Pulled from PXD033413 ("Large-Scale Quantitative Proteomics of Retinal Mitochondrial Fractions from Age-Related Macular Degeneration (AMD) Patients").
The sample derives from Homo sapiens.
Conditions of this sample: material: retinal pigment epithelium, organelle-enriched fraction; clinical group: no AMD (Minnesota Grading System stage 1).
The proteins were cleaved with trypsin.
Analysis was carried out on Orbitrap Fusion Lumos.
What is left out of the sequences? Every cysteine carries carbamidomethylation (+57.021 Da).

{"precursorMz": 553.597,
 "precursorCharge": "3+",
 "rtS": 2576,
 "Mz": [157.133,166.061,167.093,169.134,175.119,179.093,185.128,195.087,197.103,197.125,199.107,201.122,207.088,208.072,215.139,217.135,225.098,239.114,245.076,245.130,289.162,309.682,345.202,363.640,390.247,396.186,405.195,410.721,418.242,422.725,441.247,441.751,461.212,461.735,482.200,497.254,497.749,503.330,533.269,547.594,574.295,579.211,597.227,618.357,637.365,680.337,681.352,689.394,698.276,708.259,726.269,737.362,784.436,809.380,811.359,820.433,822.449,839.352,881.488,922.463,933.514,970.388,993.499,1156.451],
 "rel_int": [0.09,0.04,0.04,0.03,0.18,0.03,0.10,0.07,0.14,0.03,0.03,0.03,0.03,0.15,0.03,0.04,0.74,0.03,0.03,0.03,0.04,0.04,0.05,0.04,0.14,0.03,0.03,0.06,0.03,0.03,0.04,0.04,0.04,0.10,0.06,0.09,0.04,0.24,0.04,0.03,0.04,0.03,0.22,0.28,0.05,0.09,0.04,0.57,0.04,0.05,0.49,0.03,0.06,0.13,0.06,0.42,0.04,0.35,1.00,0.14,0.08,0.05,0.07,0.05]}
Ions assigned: 175.119 -> y1; 197.103 -> a2; 201.122 -> internal-IS; 207.088 -> b2-H2O; 225.098 -> b2; 245.076 -> internal-DE; 245.130 -> internal-LM; 309.682 -> y5++; 345.202 -> y6++; 363.640 -> b6++; 390.247 -> y3; 410.721 -> y7++; 482.200 -> b4; 503.330 -> y4; 547.594 -> precursor-H2O+++; 579.211 -> b5-H2O; 597.227 -> b5; 618.357 -> y5; 689.394 -> y6; 698.276 -> a6; 708.259 -> b6-H2O; 726.269 -> b6; 811.359 -> a7; 820.433 -> y7; 839.352 -> b7; 933.514 -> y8; 970.388 -> b8; 1156.451 -> b10
Best candidate: HSEQDELMADISKR
Confidence: 99%
Close rivals: n/a
Mods: none
Elemental formula: C67H111N21O26S
Calculated mass: 1657.7730 Da
Share of listed intensity explained: 61%
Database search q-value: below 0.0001
Species: Homo sapiens
Precursor neutral mass: 1657.769 Da
Order taken from the database: H1-S2, E3-Q4, S12-K13